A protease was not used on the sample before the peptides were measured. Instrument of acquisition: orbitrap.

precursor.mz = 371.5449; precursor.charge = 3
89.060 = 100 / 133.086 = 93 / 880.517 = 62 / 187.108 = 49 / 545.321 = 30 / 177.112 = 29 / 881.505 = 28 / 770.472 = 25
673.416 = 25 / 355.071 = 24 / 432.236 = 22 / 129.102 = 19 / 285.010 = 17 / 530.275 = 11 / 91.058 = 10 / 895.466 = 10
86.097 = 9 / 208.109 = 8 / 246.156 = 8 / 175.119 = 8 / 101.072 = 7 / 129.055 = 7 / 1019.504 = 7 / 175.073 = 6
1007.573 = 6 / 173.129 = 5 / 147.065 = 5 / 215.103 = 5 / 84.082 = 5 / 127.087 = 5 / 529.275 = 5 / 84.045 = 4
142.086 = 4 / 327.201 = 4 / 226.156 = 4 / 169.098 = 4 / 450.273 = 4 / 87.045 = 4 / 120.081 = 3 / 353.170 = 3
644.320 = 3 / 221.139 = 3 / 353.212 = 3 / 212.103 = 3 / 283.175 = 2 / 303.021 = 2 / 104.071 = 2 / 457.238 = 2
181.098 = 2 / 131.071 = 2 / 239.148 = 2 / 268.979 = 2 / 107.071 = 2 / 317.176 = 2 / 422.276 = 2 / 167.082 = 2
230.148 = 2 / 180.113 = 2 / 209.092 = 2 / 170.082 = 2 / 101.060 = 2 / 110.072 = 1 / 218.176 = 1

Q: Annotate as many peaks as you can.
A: 175.119 y1 | 246.156 y2 | 432.236 y3 | 545.321 y4 | 673.416 y5 | 770.472 y6 | 215.103 b2 | 208.109 y3-NH3++ | 881.505 y7-NH3 | 187.108 a2 | 84.045 Imm-Q-NH3 | 84.082 Imm-K-NH3 | 86.097 Imm-L/I | 101.072 Imm-Q

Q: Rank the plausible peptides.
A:
1. DVQPKLWAR (99%)

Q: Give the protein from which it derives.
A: NADH dehydrogenase [ubiquinone] 1 alpha subcomplex subunit 2 (NDUFA2, O43678), residues 60 to 68.

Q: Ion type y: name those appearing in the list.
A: y1, y2, y3, y4, y5 and y6.

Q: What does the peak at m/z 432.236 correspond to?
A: The ion observed at m/z 432.236 is y3. It represents the last 3 residues (WAR), charge 1+.

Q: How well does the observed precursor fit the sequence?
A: Expected m/z 371.5452; deviation -0.9 ppm.